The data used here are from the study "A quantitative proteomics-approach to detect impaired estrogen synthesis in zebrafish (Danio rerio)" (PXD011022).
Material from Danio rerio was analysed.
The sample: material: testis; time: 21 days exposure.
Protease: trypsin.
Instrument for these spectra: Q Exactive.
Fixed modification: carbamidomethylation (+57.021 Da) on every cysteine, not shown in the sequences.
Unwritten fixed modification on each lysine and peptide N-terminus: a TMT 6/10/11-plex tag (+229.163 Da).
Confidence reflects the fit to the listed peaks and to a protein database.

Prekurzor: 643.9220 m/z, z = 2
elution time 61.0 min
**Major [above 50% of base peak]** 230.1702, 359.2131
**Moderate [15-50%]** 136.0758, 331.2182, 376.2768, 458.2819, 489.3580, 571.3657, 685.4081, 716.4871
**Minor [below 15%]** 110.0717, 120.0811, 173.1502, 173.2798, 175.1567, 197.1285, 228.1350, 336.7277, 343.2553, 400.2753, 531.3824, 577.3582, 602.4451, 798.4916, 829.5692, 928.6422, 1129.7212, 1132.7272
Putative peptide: EVLNILK [50%]; or EVINLIK [50%]
I/L variants: identical fragment masses.
Measured neutral mass: 1285.829 Da
Identified fragments, assuming the first: {"376.2768": "y1", "489.3580": "y2", "602.4451": "y3", "716.4871": "y4", "829.5692": "y5", "928.6422": "y6", "359.2131": "b1", "458.2819": "b2", "571.3657": "b3", "685.4081": "b4", "798.4916": "b5", "331.2182": "a1", "228.1350": "internal LN", "230.1702": "cleaved tag"}